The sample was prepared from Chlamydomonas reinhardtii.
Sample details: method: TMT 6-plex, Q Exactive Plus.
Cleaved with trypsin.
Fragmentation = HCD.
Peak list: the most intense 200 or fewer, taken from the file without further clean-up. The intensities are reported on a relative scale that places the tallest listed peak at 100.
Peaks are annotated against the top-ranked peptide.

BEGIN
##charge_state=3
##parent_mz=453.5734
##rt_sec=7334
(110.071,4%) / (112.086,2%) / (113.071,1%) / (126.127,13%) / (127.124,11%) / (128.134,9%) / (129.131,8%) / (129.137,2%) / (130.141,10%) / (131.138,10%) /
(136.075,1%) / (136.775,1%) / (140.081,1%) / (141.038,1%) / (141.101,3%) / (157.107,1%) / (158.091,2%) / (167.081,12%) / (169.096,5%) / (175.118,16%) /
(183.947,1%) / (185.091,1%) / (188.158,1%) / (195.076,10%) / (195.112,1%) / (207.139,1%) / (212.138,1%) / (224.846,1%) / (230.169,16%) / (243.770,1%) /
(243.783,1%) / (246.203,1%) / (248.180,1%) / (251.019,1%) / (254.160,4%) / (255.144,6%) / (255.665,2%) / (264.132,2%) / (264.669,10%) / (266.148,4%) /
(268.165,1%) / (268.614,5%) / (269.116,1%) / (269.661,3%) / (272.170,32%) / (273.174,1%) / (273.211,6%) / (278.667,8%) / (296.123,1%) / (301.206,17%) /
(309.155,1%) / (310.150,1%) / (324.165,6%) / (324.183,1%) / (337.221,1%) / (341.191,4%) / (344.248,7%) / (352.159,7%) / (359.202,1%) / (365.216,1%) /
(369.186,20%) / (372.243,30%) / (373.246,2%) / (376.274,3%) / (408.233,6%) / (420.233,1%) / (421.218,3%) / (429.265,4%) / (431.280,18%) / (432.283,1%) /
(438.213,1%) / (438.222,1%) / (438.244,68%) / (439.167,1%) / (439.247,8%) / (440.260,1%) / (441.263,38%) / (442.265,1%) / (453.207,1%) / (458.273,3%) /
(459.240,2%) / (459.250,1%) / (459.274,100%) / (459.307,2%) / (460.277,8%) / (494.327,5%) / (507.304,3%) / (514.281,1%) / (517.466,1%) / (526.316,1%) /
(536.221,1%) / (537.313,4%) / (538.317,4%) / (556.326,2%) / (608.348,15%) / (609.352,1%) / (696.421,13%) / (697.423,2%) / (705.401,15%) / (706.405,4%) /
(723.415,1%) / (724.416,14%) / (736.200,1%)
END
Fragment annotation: y1 +R (175.12); y2 +P (272.17); y3 +S(+79.97) (439.17); y4 +P (536.22); y4^2 (268.61); b1 +(+229.16)-A (301.21); b2 +A (372.24); b3 +S (459.27); b4 +P (556.33); b6 +PA (724.42); y1-18 (157.11); y1-17 (158.09); y2-18 (254.16); y2-17 (255.14); y3-98 (341.19); y4-98 (438.24); y5-98 (537.31); y6-98 (608.35); y7-98 (705.40); b3-18 (441.26); b4-18 (538.32); a1 (273.21); a2 (344.25); a3 (431.28); a6 (696.42); PA-28 internal (141.10); SP-18 internal (167.08); PA internal (169.10); SP internal (185.09); PP internal (195.11); PPA internal (266.15); PAV internal (268.17); PPAV internal (365.22); immonium R-17 (112.09); cleaved tag (230.17); reporter (126.13); reporter (127.12); reporter (128.13); reporter (129.13); reporter (129.14); reporter (130.14); reporter (131.14); y4^2 13C (269.12); y2 13C (273.17); b2 13C (373.25); a3 13C (432.28); y4-98 13C (439.25); b3-18 13C (442.27); b3 13C (460.28); y6-98 13C (609.35); a6 13C (697.42); y7-98 13C (706.41)
Top hit: (+229.16)-AASPPAVPS(+79.97)PR
Confidence: 0.99
Modifications: a TMT 6/10/11-plex tag on the N-terminus and phosphorylation on S9
Cleavages seen: 9 of 10
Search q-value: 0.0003
Species: Chlamydomonas reinhardtii
Observed mass: 1357.698 Da
Order taken from the database: P5-A6